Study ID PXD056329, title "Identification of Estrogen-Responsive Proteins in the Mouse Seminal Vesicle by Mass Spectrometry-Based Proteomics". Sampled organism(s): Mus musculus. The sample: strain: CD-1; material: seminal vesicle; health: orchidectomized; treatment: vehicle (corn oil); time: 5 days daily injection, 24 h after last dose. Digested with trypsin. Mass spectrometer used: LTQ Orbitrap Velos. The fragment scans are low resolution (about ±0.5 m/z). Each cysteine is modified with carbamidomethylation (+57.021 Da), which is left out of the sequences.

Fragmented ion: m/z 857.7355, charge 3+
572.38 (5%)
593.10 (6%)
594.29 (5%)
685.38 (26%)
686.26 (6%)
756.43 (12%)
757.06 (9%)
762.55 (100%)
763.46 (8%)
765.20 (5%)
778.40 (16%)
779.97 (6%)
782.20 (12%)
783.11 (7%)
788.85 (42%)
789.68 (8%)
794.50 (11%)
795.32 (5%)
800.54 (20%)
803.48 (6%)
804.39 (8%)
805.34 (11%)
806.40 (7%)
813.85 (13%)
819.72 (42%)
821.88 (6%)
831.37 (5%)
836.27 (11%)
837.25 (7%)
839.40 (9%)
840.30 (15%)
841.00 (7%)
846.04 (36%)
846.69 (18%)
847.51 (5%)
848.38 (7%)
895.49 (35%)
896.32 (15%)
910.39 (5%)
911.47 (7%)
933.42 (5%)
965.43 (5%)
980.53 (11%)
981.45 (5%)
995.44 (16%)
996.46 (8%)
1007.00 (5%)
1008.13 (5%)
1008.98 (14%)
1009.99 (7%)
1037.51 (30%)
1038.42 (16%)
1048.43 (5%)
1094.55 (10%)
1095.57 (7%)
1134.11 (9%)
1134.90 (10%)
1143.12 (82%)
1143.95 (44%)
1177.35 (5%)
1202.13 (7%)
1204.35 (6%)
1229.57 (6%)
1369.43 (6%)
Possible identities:
- N[Deamidated]GNPNGGGLPHWPEYDQKEGYLK, 0.80
- NGN[Deamidated]PNGGGLPHWPEYDQKEGYLK, 0.15
- NGNPNGGGLPHWPEYDQKEGYLK as its M+1 isotope, 0.05
Organism: Mus musculus
Precursor neutral mass: 2570.185 Da
Matched peaks for the first candidate:
y(9) 2+: 572.38
y(11) 2+: 685.38
y(20) 3+: 762.55
y(12) 2+: 778.40
b(9): 782.20
b(9) M+1: 783.11
y(21) 3+: 800.54
y(22) 3+: 819.72
y(13) 2+: 846.69
y(7)-NH3: 848.38
y(14) 2+: 895.49
y(8) or y(16) 2+: 980.53
y(17) 2+: 1008.98
y(18) 2+ or b(19)-H2O 2+: 1037.51
y(19) 2+: 1094.55
y(20)-H2O 2+: 1134.11
y(20) 2+: 1143.12